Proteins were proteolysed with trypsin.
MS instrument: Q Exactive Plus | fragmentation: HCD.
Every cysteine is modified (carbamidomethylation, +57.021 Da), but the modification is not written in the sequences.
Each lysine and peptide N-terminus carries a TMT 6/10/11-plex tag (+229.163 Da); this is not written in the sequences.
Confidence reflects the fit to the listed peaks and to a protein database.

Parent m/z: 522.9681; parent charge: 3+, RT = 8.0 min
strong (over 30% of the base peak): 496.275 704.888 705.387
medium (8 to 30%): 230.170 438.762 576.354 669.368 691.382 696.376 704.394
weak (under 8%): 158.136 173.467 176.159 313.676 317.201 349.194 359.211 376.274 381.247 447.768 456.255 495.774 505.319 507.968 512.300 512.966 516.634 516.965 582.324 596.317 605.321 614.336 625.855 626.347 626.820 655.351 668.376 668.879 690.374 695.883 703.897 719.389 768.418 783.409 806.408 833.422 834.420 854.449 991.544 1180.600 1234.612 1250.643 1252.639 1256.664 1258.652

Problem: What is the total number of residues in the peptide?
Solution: It contains 8 residues.

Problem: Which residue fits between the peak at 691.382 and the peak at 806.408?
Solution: The gap equals 115.026 and corresponds to aspartate (D), which has a residue mass of 115.027.

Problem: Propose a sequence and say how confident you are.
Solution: SSKDDAEK
Estimated confidence: secure

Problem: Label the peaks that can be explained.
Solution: 230.170 is intact tag | 317.201 is b1 | 376.274 is y1 | 381.247 is b3²⁺ | 438.762 is b4²⁺ | 496.275 is b5²⁺ | 505.319 is y2 | 516.965 is precursor-H2O³⁺ | 576.354 is y3 | 596.317 is b7²⁺ | 625.855 is y7²⁺ | 691.382 is y4 | 806.408 is y5 | 991.544 is b5

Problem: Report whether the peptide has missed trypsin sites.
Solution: Missed cleavages: 1; C-terminal to K3.

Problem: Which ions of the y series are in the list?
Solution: y1, y2, y3, y4, y5 and y7.

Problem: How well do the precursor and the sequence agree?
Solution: With a calculated m/z of 522.9696, the error comes to -2.8 ppm.